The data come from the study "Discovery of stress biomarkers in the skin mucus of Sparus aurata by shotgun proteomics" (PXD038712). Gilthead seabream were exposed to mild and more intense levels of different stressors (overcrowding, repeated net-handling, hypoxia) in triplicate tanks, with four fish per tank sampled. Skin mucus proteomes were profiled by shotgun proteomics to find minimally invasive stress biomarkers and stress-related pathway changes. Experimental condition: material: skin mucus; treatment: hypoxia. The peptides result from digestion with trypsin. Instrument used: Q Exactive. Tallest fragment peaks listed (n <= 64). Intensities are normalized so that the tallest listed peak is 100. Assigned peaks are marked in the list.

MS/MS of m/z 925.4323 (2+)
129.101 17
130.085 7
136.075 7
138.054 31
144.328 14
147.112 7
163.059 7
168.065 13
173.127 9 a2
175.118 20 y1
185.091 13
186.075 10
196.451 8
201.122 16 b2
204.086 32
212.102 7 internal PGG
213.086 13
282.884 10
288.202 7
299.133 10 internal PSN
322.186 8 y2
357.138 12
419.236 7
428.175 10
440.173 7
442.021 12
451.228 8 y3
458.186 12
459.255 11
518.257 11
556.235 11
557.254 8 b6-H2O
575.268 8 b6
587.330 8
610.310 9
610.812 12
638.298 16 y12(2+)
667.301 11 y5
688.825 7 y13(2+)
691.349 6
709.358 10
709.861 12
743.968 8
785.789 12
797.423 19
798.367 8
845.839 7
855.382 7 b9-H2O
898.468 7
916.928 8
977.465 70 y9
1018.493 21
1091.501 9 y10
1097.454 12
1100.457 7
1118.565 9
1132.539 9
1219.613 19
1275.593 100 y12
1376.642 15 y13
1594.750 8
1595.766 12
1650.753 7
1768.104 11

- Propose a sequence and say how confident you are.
  VTGSETPSNPGGVSEEFR (0.99)

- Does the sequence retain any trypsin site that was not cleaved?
  The peptide contains none.